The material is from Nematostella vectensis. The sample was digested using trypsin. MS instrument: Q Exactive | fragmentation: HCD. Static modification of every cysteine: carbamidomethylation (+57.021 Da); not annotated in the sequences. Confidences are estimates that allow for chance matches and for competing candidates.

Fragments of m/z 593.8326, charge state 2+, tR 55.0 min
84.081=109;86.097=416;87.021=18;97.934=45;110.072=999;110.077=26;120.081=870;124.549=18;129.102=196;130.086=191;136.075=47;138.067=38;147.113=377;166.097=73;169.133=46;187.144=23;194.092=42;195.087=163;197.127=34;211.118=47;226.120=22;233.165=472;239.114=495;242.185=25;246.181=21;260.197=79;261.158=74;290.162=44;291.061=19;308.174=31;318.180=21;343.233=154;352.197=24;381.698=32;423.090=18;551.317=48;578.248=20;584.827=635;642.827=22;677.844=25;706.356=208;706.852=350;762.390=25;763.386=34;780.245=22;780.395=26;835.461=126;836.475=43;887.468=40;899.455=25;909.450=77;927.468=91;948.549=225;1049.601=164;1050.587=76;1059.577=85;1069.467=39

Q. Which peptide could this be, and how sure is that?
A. HTLGVQSGFIK
ID confidence: near certain, 99%

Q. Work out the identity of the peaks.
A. 110.072: imm H | 120.081: imm F | 584.827: prec-H2O++ | 239.114: b2 | 233.165: FI-CO internal | 86.097: imm L/I | 147.113: y1 | 948.549: y9 | 706.356: b7-NH3 | 129.102: y1-H2O | 130.086: y1-NH3 | 1049.601: y10 | 835.461: y8 | 84.081: imm K-NH3 | 927.468: b9 | 260.197: y2 | 909.450: b9-H2O | 261.158: FI internal | 551.317: y5 | 211.118: a2 | 381.698: b8-H2O++ | 780.395: b8 | 762.390: b8-H2O | 242.185: y2-H2O | 352.197: b3 | 318.180: GFI internal